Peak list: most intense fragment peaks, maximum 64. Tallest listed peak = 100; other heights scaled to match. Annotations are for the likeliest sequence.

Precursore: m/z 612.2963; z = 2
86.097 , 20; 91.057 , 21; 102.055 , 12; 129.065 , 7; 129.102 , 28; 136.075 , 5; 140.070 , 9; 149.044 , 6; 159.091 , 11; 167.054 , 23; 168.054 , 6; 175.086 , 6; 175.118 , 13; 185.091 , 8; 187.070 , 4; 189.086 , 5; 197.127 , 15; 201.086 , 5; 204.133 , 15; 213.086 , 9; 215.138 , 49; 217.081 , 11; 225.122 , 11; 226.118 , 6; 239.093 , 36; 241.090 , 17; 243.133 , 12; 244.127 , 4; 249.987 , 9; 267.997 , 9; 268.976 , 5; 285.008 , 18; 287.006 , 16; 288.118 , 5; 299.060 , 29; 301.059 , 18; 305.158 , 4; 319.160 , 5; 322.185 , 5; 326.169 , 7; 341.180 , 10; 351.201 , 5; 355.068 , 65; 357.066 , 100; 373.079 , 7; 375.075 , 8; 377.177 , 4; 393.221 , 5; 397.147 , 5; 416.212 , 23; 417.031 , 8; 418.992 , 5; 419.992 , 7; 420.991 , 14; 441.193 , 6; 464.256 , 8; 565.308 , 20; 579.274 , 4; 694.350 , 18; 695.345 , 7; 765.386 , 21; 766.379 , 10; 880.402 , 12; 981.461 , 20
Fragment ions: 175.118 y1 +R, 322.185 y2 +F, 393.221 y3 +A, 464.256 y4 +A, 565.308 y5 +T, 694.350 y6 +E, 765.386 y7 +A, 981.461 y9 +TD, 243.133 b2 +EL, 305.158 y2-NH3, 225.122 b2-H2O, 326.169 b3-H2O, 441.193 b4-H2O, 102.055 a1, 215.138 a2, 226.118 int(TAA-H2O), 244.127 int(TAA), 288.118 int(TDA), 86.097 imm L/I
Candidate: ELTDAETAAFR (near certain)
Molecular formula: C52H82N14O20; Precursor mass error: -4.0 ppm; Matched intensity: 27%; Backbone bonds with an ion: 8 of 10; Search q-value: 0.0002; Species: Nitrospira moscoviensis

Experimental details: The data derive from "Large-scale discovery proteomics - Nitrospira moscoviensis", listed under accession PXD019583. The sample was taken from Nitrospira moscoviensis. Sample conditions: run type: fraction series; strain: M-1; genome: NZ_CP011801.1; material: cells; medium: NOB mineral salts medium with nitrite; setting: membrane bioreactor, steady state; extract: soluble protein fraction, high pH reversed-phase fractionated; fraction: high pH fraction 2. Proteins were subjected to digestion with trypsin. Instrument for these spectra: Q Exactive.